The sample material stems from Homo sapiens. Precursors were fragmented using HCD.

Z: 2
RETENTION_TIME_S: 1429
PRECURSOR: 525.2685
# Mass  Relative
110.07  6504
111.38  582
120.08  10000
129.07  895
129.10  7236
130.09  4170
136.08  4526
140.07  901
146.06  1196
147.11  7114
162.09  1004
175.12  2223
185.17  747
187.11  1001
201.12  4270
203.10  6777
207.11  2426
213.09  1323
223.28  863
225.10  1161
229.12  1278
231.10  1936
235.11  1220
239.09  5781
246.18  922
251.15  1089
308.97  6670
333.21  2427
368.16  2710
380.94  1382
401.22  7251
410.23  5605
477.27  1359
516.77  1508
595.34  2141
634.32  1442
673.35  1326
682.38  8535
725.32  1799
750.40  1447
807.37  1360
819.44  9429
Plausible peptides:
1) TEHSYVSVK | 99%
Elemental formula: C46H72N12O16
Matched intensity: 60%
Measured neutral mass: 1048.522 Da
Fragment annotation:
* 819.44 = y7
* 682.38 = y6
* 401.22 = y7-H2O^2+
* 129.10 = y1-H2O
* 147.11 = y1
* 203.10 = a2
* 110.07 = imm H
* 410.23 = y7^2+
* 136.08 = imm Y
* 130.09 = y1-NH3
* 368.16 = b3
* 333.21 = y3
* 595.34 = y5
* 231.10 = b2
* 213.09 = b2-H2O
* 225.10 = int(HS)
* 187.11 = int(VS)
* 246.18 = y2